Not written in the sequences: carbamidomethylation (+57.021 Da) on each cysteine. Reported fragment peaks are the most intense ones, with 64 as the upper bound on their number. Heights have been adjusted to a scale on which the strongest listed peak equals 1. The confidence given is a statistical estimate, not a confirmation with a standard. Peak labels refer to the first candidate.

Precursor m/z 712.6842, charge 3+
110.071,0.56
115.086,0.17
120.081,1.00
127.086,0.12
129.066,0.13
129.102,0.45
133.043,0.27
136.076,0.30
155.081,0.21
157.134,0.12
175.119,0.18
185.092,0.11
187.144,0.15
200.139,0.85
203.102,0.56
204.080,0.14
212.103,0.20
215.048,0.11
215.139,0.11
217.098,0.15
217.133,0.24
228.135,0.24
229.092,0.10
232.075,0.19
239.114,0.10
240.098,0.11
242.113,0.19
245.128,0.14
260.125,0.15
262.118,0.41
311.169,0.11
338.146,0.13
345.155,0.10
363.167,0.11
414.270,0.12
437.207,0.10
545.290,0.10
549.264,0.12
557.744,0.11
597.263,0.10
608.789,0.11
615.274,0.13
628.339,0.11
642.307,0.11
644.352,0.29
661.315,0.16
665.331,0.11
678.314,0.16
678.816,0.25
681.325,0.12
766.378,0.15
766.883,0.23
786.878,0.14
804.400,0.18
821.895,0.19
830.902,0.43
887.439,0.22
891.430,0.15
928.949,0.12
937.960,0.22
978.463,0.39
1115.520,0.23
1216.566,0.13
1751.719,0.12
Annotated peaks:
804.400,y8
891.430,y9 +S
978.463,y10 +S
1115.520,y11 +H
1216.566,y12 +T
608.789,y12++
665.331,y13++ +L
766.378,y15++ +TT
830.902,y16++ +E
887.439,y17++ +I
937.960,y18++ +T
262.118,b2 +FN
363.167,b3 +T
549.264,y11-H2O++
821.895,y16-H2O++
345.155,b3-H2O
127.086,internal GP-CO
155.081,internal GP
185.092,internal TT-H2O
187.144,internal TI-CO
203.102,internal TT
215.139,internal TI
239.114,internal TH
242.113,internal SGP
110.071,imm(H)
120.081,imm(F)
136.076,imm(Y)
766.883,y15++ isotope
Leading candidate: FNTIETTLTHSSGPASYGRP
Reliability: 99%
Modified residues: none
Formula: C93H142N26O32
Calculated mass: 2135.0283 Da
Explained intensity: 52%
Neutral mass: 2135.031 Da
Termini: one end was not made by the enzyme

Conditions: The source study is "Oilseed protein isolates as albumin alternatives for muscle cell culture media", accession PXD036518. The sample: organism: Brassica napus; material: rapeseed protein isolate; extract: alkaline extraction, acid precipitation, soluble at pH 7.2, ultrafiltration 3 kDa. Protease used: trypsin. Fragment spectra were generated by HCD and measured on Orbitrap Exploris 480.